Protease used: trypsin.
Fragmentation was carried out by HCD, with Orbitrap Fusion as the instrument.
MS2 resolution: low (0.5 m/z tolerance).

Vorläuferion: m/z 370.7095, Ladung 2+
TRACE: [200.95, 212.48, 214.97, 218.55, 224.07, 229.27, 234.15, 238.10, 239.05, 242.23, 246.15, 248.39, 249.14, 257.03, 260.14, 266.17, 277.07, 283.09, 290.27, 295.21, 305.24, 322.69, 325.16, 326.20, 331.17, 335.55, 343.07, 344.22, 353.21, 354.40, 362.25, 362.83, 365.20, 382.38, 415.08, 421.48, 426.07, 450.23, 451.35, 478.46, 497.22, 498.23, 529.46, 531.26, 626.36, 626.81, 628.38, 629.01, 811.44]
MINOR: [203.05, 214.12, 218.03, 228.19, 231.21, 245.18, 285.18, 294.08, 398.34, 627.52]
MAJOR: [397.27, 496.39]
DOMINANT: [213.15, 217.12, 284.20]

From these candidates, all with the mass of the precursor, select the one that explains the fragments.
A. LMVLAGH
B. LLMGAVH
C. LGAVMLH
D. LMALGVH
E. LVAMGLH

Choose A, LMVLAGH. b and y ions with a match: 8 for A, 3 for B, 3 for C, 5 for D and 6 for E.

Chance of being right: 0.99
Peaks accounted for:
y2 213.15
a2 217.12
y3 284.20
y4 397.27
y5 496.39
b2 245.18
y4+i 398.34
y6 627.52
y3-H2O 266.17
y6+i 628.38
y5+i 497.22
b3 344.22